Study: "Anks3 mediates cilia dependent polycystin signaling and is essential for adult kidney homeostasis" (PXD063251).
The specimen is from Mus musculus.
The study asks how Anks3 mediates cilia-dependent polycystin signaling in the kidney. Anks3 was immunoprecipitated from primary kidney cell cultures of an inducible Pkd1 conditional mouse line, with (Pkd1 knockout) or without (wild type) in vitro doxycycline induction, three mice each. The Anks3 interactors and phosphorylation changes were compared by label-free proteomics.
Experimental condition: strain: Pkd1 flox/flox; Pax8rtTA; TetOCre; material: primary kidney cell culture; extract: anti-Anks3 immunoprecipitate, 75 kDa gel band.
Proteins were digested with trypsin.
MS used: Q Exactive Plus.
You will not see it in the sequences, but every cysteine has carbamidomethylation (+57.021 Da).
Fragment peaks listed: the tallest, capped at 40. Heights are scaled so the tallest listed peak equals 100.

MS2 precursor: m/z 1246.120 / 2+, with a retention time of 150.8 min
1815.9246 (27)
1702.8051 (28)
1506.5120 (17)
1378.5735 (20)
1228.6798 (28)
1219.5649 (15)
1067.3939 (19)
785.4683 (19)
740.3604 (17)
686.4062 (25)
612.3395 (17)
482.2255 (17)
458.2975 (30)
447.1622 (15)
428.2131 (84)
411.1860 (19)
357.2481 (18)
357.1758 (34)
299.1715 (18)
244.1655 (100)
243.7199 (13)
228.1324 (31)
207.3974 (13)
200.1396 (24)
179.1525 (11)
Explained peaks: 200.1396 [a2], 228.1324 [b2], 244.1655 [y2], 357.1758 [b3], 357.2481 [y3], 411.1860 [b4-NH3], 428.2131 [b4], 458.2975 [y4], 612.3395 [b6], 686.4062 [y6], 785.4683 [y7], 1228.6798 [y11], 1702.8051 [y15-CH4SO]
Possible peptides:
  NLEALALDM[+15.9949]M[+15.9949]ESEQVVDLTLPK (confidence 90%)
Modifications: oxidation on M9 and oxidation on M10
Monoisotopic mass: 2490.2233 Da
Explained intensity: 69%
From protein: X-ray repair cross-complementing protein 6 (Xrcc6, P23475)
Location: 487-508
Taxon: Mus musculus
Order not shown by the fragments: N1-L2, L5-A6, L7-E11, S12-V15, D17-L18, P21-K22